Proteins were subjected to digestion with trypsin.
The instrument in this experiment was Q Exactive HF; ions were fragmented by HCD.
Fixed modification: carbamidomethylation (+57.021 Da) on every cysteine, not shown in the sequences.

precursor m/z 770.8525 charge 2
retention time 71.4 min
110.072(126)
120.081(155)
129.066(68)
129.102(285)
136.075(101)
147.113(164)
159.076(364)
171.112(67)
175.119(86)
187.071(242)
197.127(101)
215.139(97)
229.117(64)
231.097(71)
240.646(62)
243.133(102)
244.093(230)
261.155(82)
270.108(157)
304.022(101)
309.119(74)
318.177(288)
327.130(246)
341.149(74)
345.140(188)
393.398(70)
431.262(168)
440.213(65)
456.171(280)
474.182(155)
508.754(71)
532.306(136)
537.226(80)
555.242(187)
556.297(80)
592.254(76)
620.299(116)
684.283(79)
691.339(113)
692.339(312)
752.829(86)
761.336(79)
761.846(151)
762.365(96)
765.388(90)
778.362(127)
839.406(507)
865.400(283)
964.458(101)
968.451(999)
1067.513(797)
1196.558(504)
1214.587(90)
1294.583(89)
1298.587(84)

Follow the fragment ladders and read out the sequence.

Neutral mass 1539.690 Da (precursor m/z 770.8525, 2+).

y ions in order from the C-terminus, measured from water plus a proton (19.018):
y1 147.113: +128.095 = K
y2 261.155: +114.042 = N
y3 318.177: +57.022 = G
y4 431.262: +113.085 = L/I
y5 532.306: +101.044 = T
y6 692.339: +160.033 = C(+57.02)
y7 839.406: +147.067 = F
y8 968.451: +129.045 = E
y9 1067.513: +99.062 = V
y10 1196.558: +129.045 = E
Delta (MH+ - last y): 344.14 = unidentified residues

Here is the b series, read from the N-terminus and starting from a proton (1.007):
b ion 187.071: +186.064 = a gap (could be W, or A + D, or E + G, in either order)
b ion 244.093: +57.022 = G
b ion 345.140: +101.047 = T
b ion 474.182: +129.042 = E

Together the steps give [186.064 Da]GTEVEFCTLGNK, with each open stretch written as its mass. Each L may be isoleucine.

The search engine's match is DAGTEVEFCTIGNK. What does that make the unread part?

Gap 186.064 -> DA (186.064)
Its calculated mass is 1539.688 Da, and the precursor gives 1539.690.

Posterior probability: 0.99
Peaks accounted for:
147.11: y1
261.16: y2
318.18: y3
431.26: y4
532.31: y5
692.34: y6
839.41: y7
968.45: y8
1067.51: y9
1196.56: y10
187.07: b2
244.09: b3
345.14: b4
474.18: b5
129.10: y1-H2O
327.13: b4-H2O
456.17: b5-H2O
555.24: b6-H2O
684.28: b7-H2O
159.08: a2
761.85: parent-H2O++
129.07: int(AG)
171.11: int(IG)
197.13: int(TI-H2O)
215.14: int(TI)
229.12: int(EV)
231.10: int(TE)
120.08: imm. F